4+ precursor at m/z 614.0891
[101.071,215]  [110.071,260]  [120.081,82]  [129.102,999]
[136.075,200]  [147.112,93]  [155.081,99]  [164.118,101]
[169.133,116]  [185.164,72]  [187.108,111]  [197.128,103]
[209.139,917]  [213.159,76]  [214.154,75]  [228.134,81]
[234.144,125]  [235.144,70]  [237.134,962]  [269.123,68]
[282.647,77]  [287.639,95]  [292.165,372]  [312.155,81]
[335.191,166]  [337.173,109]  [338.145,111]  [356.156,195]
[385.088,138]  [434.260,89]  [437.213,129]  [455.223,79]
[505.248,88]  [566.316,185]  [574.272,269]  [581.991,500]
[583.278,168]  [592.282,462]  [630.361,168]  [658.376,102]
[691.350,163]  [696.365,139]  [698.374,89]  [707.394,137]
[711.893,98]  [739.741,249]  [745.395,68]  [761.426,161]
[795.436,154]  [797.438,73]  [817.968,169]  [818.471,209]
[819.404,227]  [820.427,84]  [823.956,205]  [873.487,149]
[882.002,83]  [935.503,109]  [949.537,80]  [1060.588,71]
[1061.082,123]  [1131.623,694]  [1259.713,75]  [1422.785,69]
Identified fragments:
  129.10 y1-H2O
  237.13 b2
  209.14 a2
  1131.62 y10
  592.28 b7
  292.17 internal YK
  574.27 b7-H2O
  110.07 H immonium
  739.74 y21(3+)
  819.40 b9
  101.07 Q immonium
  818.47 y14(2+) iso1
  136.08 Y immonium
  356.16 internal PGGGS
  566.32 y10(2+)
  817.97 y14(2+)
  630.36 y11(2+)
  335.19 y3
  691.35 b8
  761.43 y13(2+)
  873.49 y15-NH3(2+)
  707.39 y6
  234.14 y2
  1061.08 y20(2+) iso1
  169.13 internal VP-CO
  187.11 internal SV
  337.17 b8-H2O(2+)
  935.50 y8
  197.13 internal VP
  155.08 internal PG
  711.89 y12(2+)
  287.64 b7-H2O(2+)
  147.11 y1
  698.37 internal PVDLSK[Carboxymethyl]
  434.26 y4
  505.25 b6
  882.00 y15(2+)
  312.16 internal PVD
  228.13 internal VQ
  455.22 internal PGGGSV
  213.16 internal IV
  1259.71 y11
  185.16 internal IV-CO
  1060.59 y20(2+)
  1422.79 y12
  269.12 internal PGGG
Possible identities:
- HVPGGGSVQIVYKPVDLSK[Carboxymethyl]VTSK | 75%

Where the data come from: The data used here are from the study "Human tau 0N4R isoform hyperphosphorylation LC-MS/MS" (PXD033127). Sampled organism(s): Homo sapiens. Sample conditions: material: recombinant tau 0N4R protein; genotype: wild type tau; treatment: PKA then SAPK4 phosphorylation. Proteins were cut into peptides with trypsin. Measured on Q Exactive.